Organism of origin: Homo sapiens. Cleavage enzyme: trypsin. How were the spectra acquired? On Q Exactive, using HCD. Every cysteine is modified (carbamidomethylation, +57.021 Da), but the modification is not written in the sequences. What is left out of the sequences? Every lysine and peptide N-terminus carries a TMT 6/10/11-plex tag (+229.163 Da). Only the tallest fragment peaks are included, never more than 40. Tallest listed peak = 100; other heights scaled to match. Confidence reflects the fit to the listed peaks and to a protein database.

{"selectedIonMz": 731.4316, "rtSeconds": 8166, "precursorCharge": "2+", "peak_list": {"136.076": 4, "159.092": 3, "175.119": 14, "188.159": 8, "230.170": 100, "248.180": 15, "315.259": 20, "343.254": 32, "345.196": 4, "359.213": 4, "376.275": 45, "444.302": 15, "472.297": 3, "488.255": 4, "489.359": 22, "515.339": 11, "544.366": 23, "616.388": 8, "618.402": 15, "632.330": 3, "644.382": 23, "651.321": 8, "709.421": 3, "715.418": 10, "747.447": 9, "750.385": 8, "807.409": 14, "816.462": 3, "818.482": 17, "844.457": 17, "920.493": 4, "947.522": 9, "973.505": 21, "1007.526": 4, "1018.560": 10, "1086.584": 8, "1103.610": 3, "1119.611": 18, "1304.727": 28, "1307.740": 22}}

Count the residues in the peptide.
It has 9 residues.

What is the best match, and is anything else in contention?
LTAEAEELK
Assignment confidence: very high

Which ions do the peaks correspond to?
- 230.170: cleaved tag
- 376.275: y1
- 343.254: b1
- 644.382: b4
- 489.359: y2
- 973.505: b7
- 315.259: a1
- 1119.611: y8
- 844.457: b6
- 818.482: y5
- 618.402: y3
- 444.302: b2
- 515.339: b3
- 715.418: b5
- 1018.560: y7
- 747.447: y4
- 947.522: y6
- 616.388: a4
- 1086.584: b8
- 816.462: a6

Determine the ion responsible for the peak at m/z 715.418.
At m/z 715.418: b5, corresponding to the first 5 residues (LTAEA), charge 1+.

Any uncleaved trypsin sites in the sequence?
None were missed.